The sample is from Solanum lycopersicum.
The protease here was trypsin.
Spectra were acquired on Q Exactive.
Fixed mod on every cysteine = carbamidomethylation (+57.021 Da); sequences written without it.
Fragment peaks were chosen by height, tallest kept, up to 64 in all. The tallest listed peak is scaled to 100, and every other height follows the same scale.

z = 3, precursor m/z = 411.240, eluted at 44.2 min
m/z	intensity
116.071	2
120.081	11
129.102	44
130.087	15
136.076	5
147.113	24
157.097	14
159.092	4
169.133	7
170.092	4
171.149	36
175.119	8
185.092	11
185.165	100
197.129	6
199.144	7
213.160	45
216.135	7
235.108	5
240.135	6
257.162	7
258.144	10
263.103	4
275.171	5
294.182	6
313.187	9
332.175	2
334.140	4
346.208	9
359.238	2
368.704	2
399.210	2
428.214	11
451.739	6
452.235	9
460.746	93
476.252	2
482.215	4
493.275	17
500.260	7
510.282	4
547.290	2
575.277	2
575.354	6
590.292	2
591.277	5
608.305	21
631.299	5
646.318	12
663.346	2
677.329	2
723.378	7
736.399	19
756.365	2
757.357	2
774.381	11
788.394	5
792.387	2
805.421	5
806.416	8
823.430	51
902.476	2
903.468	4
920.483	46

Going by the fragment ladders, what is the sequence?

Precursor (3+) at m/z 411.240: neutral mass 1230.698 Da.

The y series goes from the C-terminus, and its starting value is water plus a proton (19.018):
y1 147.113: +128.095 = K
y2 275.171: +128.058 = Q
y3 346.208: +71.037 = A
y4 493.275: +147.067 = F
y5 608.305: +115.030 = D
y6 736.399: +128.094 = K
y7 823.430: +87.031 = S
y8 920.483: +97.053 = P
Last y ion to whole peptide (MH+): 311.22 = a stretch that the mass alone does not identify

Together the steps give <311.22>PSKDFAQK, with each open stretch written as its mass.

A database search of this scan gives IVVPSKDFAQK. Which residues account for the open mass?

311.22 = IVV (calculated 311.221)
Calculated mass 1230.697 Da; observed 1230.698 Da.

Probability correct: 0.99
Peak identities: 120.081 immonium F, 129.102 y1-H2O, 130.087 y1-NH3, 147.113 y1, 157.097 PS-CO internal, 169.133 VP-CO internal, 171.149 VV-CO internal, 185.092 PS internal, 185.165 a2, 197.129 VP internal, 199.144 VV internal, 213.160 b2, 216.135 SK internal, 235.108 DF-CO internal, 257.162 y2-H2O, 258.144 y2-NH3, 263.103 DF internal, 275.171 y2, 313.187 PSK internal, 334.140 DFA internal, 346.208 y3, 368.704 y6(2+), 428.214 PSKD internal, 451.739 y8-H2O(2+), 452.235 y8-NH3(2+), 460.746 y8(2+), 476.252 y4-NH3, 493.275 y4, 510.282 y9(2+), 590.292 y5-H2O, 591.277 y5-NH3, 608.305 y5, 646.318 PSKDFA internal, 736.399 y6, 805.421 y7-H2O, 823.430 y7, 902.476 y8-H2O, 920.483 y8